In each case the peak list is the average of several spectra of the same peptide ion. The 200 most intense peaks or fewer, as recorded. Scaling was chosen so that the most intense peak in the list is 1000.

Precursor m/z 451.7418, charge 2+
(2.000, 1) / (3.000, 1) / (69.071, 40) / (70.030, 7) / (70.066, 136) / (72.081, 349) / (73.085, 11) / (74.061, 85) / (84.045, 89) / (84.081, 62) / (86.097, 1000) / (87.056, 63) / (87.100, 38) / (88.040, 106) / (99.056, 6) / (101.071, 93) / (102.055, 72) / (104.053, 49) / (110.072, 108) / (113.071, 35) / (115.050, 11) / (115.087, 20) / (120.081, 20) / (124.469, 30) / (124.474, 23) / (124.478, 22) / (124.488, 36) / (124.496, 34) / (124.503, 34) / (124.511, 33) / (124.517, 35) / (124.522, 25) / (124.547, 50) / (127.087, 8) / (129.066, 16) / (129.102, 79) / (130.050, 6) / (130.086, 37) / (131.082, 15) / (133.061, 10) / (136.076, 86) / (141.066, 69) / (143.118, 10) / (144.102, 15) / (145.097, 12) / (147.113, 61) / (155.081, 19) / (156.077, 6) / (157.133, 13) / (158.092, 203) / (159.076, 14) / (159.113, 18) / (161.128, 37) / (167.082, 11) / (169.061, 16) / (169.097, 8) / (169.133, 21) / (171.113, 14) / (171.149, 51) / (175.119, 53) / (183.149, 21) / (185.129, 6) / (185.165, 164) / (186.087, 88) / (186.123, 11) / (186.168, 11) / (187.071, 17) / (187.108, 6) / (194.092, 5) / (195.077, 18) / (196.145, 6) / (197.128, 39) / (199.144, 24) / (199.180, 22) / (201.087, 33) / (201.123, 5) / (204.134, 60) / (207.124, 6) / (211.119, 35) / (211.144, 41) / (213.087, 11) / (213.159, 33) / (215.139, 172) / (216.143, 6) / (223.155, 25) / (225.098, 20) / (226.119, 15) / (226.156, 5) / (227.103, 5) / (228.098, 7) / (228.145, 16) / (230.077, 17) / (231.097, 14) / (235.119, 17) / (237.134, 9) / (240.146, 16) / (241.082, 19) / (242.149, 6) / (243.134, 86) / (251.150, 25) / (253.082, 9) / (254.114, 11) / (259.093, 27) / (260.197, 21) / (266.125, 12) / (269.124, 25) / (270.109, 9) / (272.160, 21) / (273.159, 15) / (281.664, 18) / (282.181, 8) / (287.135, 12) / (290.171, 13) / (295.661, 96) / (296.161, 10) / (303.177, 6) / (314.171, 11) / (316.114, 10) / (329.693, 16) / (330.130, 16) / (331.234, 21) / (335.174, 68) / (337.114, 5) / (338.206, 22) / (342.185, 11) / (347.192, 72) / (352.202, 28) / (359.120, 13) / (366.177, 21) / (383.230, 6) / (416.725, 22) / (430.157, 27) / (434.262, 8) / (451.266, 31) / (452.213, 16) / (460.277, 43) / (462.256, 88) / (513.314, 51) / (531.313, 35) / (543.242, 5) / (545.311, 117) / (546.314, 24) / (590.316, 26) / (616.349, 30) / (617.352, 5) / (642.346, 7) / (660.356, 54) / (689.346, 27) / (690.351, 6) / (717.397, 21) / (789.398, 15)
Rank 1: NATAPLMGK
Probability correct: 99%
PTMs: none
Chemical formula: C38H67N11O12S
Theoretical neutral mass: 901.4691 Da
Share of listed intensity explained: 39%
Taxon: Escherichia coli
Peak labels: y1 at 147.11; y2 at 204.13; y3 at 335.17; y5 at 545.31; y5++ at 273.16; y6 at 616.35; y7 at 717.40; b2 at 186.09; b3 at 287.14; y1-H2O at 129.10; y1-NH3 at 130.09; y2-H2O at 186.12; y2-NH3 at 187.11; b2-NH3 at 169.06; b3-H2O at 269.12; b3-NH3 at 270.11; a1 at 87.06; a2 at 158.09; internal APL at 282.18; internal PLM at 342.19; internal TAPL at 383.23; P immonium at 70.07; T immonium at 74.06; K-NH3 immonium at 84.08; L/I immonium at 86.10; M immonium at 104.05; L/I immonium M+1 at 87.10; y5 M+1 at 546.31; y6 M+1 at 617.35

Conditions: The sample was obtained from Escherichia coli. Precursors were fragmented using HCD.